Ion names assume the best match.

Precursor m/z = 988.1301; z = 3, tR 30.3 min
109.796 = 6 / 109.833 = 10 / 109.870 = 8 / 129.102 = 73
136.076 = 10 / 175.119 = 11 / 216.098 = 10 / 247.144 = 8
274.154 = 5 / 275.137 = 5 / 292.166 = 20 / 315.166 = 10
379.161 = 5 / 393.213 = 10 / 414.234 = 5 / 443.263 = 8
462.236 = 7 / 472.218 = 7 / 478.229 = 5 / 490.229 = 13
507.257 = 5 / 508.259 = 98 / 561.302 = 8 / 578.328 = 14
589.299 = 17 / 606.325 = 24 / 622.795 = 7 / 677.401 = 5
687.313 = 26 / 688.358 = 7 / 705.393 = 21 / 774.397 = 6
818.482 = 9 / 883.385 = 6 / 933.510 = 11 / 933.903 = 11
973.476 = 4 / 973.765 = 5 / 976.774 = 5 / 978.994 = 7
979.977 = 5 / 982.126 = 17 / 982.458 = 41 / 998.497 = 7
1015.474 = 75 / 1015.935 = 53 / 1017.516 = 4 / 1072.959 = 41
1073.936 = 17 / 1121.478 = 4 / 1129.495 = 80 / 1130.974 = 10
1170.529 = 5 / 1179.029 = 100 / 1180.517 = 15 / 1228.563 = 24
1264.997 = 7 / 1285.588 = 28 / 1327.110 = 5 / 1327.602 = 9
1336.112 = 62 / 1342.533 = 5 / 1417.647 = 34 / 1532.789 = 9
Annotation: y1 +R 175.12 | y7++ 508.26 | y9++ +ND 622.80 | y10++ +E 687.31 | y13++ +YND 883.39 | y14++ +T 933.90 | y16++ +DY 1072.96 | y17++ +L 1129.50 | y18++ +V 1179.03 | y19++ +V 1228.56 | y20++ +N 1285.59 | y21++ +T 1336.11 | y22++ +Y 1417.65 | b2 +KY 292.17 | b3 +T 393.21 | b4 +N 507.26 | b5 +V 606.33 | b6 +V 705.39 | b7 +L 818.48 | b8 +D 933.51 | y21-H2O++ 1327.11 | y21-NH3++ 1327.60 | b2-H2O 274.15 | b2-NH3 275.14 | b4-NH3 490.23 | b5-NH3 589.30 | a5 578.33 | a6 677.40 | prec-H2O+++ 982.13 | prec-NH3+++ 982.46 | internal-TN 216.10 | internal-TNV 315.17 | internal-YTN 379.16 | internal-TNVV 414.23 | internal-YTNV 478.23 | immonium Y 136.08
Sequences that fit:
1. KYTNVVLDYTYNDENDPNRFYYR (confidence 0.99)
Molecular formula: C134H188N34O43; Monoisotopic mass: 2961.3570 Da; Error: +3.9 ppm; Intensity explained: 68%; Bond coverage: 14 of 22; Source protein: Peptidase M28 (Celly_3141, F0RE03); Residues: 431-453; Protein's organism: Cellulophaga lytica

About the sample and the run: The study's record names Cellulophaga lytica and Pseudosulfitobacter pseudonitzschiae. Experimental condition: material: cells from agar colonies; medium: RMAR agar (1.2% agar). Protease used: trypsin. The instrument was Orbitrap Exploris 480, and the fragmentation method was HCD.